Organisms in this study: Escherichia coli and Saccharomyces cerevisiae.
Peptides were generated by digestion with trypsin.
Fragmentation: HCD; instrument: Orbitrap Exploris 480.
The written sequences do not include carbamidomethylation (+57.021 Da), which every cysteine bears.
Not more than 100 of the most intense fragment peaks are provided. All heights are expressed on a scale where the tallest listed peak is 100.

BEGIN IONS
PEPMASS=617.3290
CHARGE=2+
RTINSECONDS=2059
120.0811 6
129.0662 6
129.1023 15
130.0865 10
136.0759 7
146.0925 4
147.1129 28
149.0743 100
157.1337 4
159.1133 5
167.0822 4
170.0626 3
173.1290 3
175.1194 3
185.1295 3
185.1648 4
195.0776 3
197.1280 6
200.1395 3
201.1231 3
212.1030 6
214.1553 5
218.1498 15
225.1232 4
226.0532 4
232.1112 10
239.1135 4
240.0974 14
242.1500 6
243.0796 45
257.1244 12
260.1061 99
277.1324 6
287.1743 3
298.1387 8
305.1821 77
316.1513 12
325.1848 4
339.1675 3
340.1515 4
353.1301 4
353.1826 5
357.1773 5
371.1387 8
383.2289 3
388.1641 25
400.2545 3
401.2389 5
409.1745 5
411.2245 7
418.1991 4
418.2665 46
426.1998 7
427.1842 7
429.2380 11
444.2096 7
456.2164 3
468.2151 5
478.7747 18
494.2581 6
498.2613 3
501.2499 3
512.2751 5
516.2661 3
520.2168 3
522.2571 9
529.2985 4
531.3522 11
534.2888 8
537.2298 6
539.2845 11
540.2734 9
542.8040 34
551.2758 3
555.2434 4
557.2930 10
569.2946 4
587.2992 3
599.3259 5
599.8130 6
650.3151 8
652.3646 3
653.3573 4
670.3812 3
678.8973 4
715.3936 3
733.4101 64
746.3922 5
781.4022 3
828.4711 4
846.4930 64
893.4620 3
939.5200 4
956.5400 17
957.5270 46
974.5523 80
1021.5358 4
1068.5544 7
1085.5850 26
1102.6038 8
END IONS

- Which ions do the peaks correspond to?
  147.1129 -> y1 +K; 218.1498 -> y2 +A; 305.1821 -> y3 +S; 418.2665 -> y4 +I; 531.3522 -> y5 +I; 733.4101 -> y7 +DS; 846.4930 -> y8 +L; 974.5523 -> y9 +Q; 1102.6038 -> y10 +Q; 260.1061 -> b2 +MQ; 388.1641 -> b3 +Q; 501.2499 -> b4 +L; 129.1023 -> y1-H2O; 130.0865 -> y1-NH3; 200.1395 -> y2-H2O; 201.1231 -> y2-NH3; 287.1743 -> y3-H2O; 400.2545 -> y4-H2O; 401.2389 -> y4-NH3; 715.3936 -> y7-H2O; 956.5400 -> y9-H2O; 957.5270 -> y9-NH3; 478.7747 -> y9-H2O++; 1085.5850 -> y10-NH3; 542.8040 -> y10-H2O++; 243.0796 -> b2-NH3; 371.1387 -> b3-NH3; 232.1112 -> a2; 214.1553 -> int QL-CO; 242.1500 -> int QL; 257.1244 -> int QQ; 298.1387 -> int LDS-H2O; 316.1513 -> int LDS; 357.1773 -> int QLD; 429.2380 -> int LDSI; 444.2096 -> int QLDS

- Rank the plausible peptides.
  {"MQQLDSIISAK": 0.99}